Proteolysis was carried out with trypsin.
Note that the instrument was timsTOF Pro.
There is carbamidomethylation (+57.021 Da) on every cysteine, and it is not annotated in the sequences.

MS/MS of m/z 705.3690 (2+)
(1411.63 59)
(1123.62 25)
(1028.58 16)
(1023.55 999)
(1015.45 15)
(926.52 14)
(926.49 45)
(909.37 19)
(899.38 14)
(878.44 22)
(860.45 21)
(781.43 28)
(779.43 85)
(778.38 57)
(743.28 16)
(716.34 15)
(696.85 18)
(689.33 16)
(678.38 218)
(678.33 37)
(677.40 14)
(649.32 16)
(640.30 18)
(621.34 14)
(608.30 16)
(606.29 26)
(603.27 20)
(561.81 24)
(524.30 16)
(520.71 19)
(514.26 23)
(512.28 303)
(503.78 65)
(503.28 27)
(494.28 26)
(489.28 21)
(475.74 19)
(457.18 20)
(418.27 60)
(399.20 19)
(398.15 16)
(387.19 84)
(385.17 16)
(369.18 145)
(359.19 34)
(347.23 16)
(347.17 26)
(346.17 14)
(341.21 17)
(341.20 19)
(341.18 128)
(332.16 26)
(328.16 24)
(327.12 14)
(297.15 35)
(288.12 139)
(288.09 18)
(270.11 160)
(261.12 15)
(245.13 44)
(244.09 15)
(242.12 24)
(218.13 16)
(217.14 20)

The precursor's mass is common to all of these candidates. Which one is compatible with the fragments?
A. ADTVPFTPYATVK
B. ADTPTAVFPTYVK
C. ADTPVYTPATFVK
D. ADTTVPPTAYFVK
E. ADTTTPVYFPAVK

A
How many b and y ions match? 10 for A, 3 for B, 4 for C, 2 for D and 2 for E.

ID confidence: near certain
Ions assigned: y9 1023.55 | y9++ 512.28 | y6 678.38 | b3-H2O 270.11 | b4-H2O 369.18 | b3 288.12 | y7 779.43 | b4 387.19 | y4 418.27 | y8 926.49 | int PF 245.13 | a4 359.19 | y9-H2O++ 503.28 | int PYA 332.16 | y10++ 561.81 | int PFT-H2O 328.16 | precursor-NH3++ 696.85 | y3 347.23 | int PY 261.12 | int PFT 346.17